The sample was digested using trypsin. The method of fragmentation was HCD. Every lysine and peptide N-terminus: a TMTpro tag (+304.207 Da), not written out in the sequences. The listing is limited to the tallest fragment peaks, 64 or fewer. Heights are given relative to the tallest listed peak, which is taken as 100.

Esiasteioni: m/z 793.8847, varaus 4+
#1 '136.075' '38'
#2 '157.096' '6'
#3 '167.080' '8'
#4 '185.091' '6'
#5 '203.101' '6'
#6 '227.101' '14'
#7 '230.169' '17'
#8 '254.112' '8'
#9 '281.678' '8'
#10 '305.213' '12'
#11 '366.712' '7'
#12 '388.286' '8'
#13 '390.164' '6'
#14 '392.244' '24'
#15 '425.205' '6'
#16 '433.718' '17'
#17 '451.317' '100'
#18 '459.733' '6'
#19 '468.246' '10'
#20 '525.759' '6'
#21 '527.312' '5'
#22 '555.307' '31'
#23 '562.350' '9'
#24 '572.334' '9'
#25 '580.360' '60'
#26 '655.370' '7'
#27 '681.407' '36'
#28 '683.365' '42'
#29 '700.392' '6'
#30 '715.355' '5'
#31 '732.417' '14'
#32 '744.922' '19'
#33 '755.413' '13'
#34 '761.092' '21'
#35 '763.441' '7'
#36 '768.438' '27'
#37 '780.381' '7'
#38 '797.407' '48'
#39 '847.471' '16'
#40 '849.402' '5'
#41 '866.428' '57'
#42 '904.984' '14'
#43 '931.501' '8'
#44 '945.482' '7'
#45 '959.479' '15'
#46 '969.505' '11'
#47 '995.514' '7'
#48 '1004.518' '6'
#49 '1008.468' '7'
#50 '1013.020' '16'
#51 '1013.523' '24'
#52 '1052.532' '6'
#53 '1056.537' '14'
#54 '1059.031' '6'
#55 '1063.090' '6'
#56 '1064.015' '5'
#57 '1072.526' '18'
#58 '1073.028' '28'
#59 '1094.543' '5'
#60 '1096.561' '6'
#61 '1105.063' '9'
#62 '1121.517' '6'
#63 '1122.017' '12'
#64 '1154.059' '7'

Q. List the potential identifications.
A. SYQNS(+79.97)PSSEDGIRPLPEYSTEK
Match confidence: confident

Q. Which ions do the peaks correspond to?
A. 136.075 = Imm-Y; 157.096 = internal PS-CO; 167.080 = internal PS-H2O; 185.091 = internal PS; 227.101 = internal PE; 281.678 = y2-H2O(2+); 305.213 = whole tag; 390.164 = internal PEY; 392.244 = b1; 451.317 = y1; 527.312 = a2; 555.307 = b2; 562.350 = y2-H2O; 580.360 = y2; 655.370 = a3; 681.407 = y3; 683.365 = b3; 768.438 = y4; 780.381 = b4-NH3; 797.407 = b4; 847.471 = y12(2+); 866.428 = b5-H3PO4; 904.984 = y13(2+); 931.501 = y5; 959.479 = b15-H3PO4(2+); 969.505 = y14(2+); 1008.468 = b15(2+); 1013.020 = y15(2+); 1013.523 = y15(2+) M+1; 1056.537 = y16(2+); 1072.526 = b17-H3PO4(2+); 1073.028 = b17-H3PO4(2+) M+1; 1105.063 = y17(2+); 1121.517 = b17(2+); 1122.017 = b17(2+) M+1; 1154.059 = b18-H3PO4(2+)

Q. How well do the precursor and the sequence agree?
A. Since the calculated m/z is 793.8887, the error works out to -5.1 ppm.